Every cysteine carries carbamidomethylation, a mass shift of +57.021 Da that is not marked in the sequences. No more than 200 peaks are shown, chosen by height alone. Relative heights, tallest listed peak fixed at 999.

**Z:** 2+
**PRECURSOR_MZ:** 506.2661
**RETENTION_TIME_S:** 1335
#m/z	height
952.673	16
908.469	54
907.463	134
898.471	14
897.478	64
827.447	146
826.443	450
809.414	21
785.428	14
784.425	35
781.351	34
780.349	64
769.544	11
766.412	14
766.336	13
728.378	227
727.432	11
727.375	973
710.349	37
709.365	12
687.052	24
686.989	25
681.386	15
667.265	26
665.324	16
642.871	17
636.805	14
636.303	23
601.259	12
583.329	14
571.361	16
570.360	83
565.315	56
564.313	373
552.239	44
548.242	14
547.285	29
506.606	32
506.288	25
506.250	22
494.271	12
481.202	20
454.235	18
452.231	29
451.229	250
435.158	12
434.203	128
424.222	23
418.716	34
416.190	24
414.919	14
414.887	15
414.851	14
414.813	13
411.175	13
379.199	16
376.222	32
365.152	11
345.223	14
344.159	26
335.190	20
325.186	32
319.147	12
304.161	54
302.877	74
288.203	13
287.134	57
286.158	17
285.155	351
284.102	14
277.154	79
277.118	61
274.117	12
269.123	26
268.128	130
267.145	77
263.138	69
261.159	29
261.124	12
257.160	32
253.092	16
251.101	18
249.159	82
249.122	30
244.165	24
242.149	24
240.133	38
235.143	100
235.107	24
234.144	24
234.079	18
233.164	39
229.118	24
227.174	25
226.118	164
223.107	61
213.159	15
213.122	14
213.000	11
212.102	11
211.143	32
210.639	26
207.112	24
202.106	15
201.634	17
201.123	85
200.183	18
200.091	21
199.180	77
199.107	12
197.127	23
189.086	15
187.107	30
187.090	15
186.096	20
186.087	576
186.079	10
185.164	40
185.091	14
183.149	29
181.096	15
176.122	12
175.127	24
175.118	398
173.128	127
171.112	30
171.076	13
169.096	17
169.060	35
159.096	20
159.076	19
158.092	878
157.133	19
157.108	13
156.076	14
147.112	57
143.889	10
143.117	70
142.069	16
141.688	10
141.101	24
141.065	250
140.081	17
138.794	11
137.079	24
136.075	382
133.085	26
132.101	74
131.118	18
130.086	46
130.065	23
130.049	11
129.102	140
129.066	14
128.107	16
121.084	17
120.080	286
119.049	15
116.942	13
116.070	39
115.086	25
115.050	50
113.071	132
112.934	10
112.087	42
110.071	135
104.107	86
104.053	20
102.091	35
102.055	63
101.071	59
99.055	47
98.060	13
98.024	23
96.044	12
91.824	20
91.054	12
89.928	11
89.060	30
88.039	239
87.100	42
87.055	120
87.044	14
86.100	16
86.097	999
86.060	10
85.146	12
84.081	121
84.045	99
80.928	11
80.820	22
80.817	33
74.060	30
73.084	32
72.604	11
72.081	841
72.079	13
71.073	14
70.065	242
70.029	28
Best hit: NAVYLFER [99%]
Mods: none
Precursor mass error: -0.9 ppm
Explained intensity: 64%
Backbone bonds with an ion: 7 of 7
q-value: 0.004
Protein's organism: Mus musculus
Measured neutral mass: 1010.518 Da
Cleavage: one end was not made by the enzyme
Peak identities: 175.12: y1, 304.16: y2, 451.23: y3, 564.31: y4, 727.38: y5, 826.44: y6, 897.48: y7, 186.09: b2, 285.16: b3, 157.11: y1-H2O, 287.13: y2-NH3, 434.20: y3-NH3, 547.29: y4-NH3, 709.37: y5-H2O, 710.35: y5-NH3, 809.41: y6-NH3, 169.06: b2-NH3, 267.15: b3-H2O, 268.13: b3-NH3, 87.06: a1, 158.09: a2, 257.16: a3, 143.12: internal-AV-CO, 171.11: internal-AV, 233.16: internal-LF-CO, 235.14: internal-VY-CO, 249.12: internal-FE-CO, 249.16: internal-YL-CO, 261.16: internal-LF, 263.14: internal-VY, 277.12: internal-FE, 277.15: internal-YL, 376.22: internal-VYL, 424.22: internal-YLF, 72.08: Imm-V, 84.05: Imm-E-H2O, 86.10: Imm-L/I, 102.06: Imm-E, 112.09: Imm-R-NH3, 120.08: Imm-F, 136.08: Imm-Y, 73.08: Imm-V 13C, 121.08: Imm-F 13C, 137.08: Imm-Y 13C, 159.10: a2 13C, 176.12: y1 13C, 187.09: b2 13C, 286.16: b3 13C, 452.23: y3 13C, 565.32: y4 13C, 728.38: y5 13C, 827.45: y6 13C

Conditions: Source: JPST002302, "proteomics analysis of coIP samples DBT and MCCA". The sample was obtained from Mus musculus. Experimental condition: genotype: wild type; treatment: anti-MCCA antibody pull-down. The peptides come from proteins digested with trypsin. Acquired on Q Exactive with HCD.